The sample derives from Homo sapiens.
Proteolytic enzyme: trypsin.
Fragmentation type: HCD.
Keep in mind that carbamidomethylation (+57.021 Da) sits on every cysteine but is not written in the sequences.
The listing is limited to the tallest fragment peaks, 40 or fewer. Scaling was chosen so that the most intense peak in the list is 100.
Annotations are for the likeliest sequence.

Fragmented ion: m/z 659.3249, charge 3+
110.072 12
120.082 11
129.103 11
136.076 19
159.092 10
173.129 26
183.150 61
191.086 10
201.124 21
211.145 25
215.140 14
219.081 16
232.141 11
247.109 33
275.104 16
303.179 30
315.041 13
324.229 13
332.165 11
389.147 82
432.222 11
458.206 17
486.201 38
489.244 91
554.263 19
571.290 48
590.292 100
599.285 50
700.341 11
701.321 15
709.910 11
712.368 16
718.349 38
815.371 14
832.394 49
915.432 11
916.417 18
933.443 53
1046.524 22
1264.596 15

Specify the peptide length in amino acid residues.
18 amino acid residues.

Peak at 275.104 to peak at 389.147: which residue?
The residue mass of asparagine (N) is 114.043, which matches the gap of 114.043.

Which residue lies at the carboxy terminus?
That is arginine (R).

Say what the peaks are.
136.076 [immonium Y], 173.129 [internal-LS-28], 183.150 [internal-PI-28], 191.086 [internal-SM-28], 201.124 [internal-LS], 211.145 [internal-PI], 215.140 [internal-LT], 219.081 [internal-SM], 232.141 [y2], 247.109 [a2], 275.104 [b2], 303.179 [y3], 324.229 [internal-PIL], 332.165 [internal-LSM], 389.147 [b3], 432.222 [y4], 458.206 [a4], 486.201 [b4], 489.244 [y5], 571.290 [a5], 590.292 [y6], 599.285 [b5], 700.341 [y7-18], 701.321 [y7-17], 712.368 [b6], 718.349 [y7], 815.371 [y8-17], 832.394 [y8], 915.432 [y9-18], 916.417 [y9-17], 933.443 [y9], 1046.524 [y10], 1264.596 [y12]

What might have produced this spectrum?
(-17.03)-QYNPILSMLTNQTGEAGR
Reliability: 99%

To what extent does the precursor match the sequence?
Calculated m/z 659.3229 implies an error of +3.0 ppm.